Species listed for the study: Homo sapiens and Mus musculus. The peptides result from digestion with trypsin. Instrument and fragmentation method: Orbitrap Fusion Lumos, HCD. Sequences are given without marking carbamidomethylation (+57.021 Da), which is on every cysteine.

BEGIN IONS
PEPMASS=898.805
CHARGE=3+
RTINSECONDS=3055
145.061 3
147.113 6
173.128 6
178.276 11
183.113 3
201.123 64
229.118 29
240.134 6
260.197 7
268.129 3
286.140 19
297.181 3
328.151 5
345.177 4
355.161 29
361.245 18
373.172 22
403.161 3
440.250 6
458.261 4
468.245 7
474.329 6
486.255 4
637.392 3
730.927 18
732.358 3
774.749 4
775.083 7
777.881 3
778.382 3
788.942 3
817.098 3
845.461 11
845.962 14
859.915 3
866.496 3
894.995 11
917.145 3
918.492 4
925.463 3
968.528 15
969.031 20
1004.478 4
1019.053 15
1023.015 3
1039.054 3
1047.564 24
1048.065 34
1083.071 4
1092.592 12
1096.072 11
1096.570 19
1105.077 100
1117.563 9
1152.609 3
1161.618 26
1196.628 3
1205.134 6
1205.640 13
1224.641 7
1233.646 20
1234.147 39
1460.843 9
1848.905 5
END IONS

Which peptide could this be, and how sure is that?
- DLGSLN(deam)GTFVNDVRIPEQTYITLK (98%)

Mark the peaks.
147.113  y1
260.197  y2
361.245  y3
474.329  y4
637.392  y5
866.496  y7
1092.592  y9
1460.843  y12
730.927  y12^2
845.461  y14^2
894.995  y15^2
968.528  y16^2
1019.053  y17^2
1047.564  y18^2
1105.077  y19^2
1161.618  y20^2
1205.134  y21^2
1233.646  y22^2
229.118  b2
286.140  b3
373.172  b4
486.255  b5
1039.054  y18-NH3^2
1096.072  y19-H2O^2
1096.570  y19-NH3^2
1152.609  y20-H2O^2
1196.628  y21-NH3^2
1224.641  y22-H2O^2
268.129  b3-H2O
355.161  b4-H2O
468.245  b5-H2O
201.123  a2
345.177  a4
458.261  a5
145.061  int GS
732.358  int PEQTYI
845.962  y14^2 isotope
969.031  y16^2 isotope
1048.065  y18^2 isotope
1205.640  y21^2 isotope
1234.147  y22^2 isotope

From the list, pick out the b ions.
b2, b3, b4 and b5.

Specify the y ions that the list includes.
y1, y2, y3, y4, y5, y7, y9, y12, y14, y15, y16, y17, y18, y19, y20, y21 and y22.

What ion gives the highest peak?
That peak, m/z 1105.077, is y19^2: the last 19 residues (NGTFVNDVRIPEQTYITLK), charge 2+.

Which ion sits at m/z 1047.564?
It is y18^2 at m/z 1047.564: the last 18 residues (GTFVNDVRIPEQTYITLK), charge 2+.